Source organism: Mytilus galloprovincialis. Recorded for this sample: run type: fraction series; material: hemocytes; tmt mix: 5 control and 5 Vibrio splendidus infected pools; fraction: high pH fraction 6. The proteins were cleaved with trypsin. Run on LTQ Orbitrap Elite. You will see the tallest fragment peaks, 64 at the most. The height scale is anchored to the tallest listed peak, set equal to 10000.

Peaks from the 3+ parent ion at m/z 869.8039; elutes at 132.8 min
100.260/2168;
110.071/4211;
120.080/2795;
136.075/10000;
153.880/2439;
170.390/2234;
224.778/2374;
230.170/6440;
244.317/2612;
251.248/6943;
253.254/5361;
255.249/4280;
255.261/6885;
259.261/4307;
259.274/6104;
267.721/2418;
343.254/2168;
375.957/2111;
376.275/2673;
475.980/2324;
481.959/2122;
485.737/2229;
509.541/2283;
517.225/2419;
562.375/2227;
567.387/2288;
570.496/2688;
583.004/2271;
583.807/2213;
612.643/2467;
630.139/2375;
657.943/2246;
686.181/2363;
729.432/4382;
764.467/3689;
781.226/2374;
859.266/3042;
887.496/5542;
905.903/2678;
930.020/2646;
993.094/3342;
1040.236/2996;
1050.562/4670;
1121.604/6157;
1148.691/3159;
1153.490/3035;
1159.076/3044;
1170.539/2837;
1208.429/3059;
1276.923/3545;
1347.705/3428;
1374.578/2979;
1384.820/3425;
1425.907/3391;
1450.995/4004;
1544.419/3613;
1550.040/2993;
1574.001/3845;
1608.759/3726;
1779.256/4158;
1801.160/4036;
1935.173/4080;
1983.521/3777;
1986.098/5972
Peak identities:
376.275 y1
562.375 y3
764.467 y5
343.254 b1
729.432 b5
887.496 b7
1050.562 b8
1121.604 b9
120.080 imm. F
136.075 imm. Y
230.170 whole tag
First choice: [TMT6plex]-LVTADGTYATQSAFSTTTVSK[TMT6plex]
Conf.: fairly confident
PTMs: a TMT 6/10/11-plex tag on the N-terminus and a TMT 6/10/11-plex tag on K21 | Backbone bonds with an ion: 8 of 20 | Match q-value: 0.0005 | Protein's organism: Mytilus galloprovincialis | Stretches of unproven order: V2-D5, G6-T7, T10-T16, V19-S20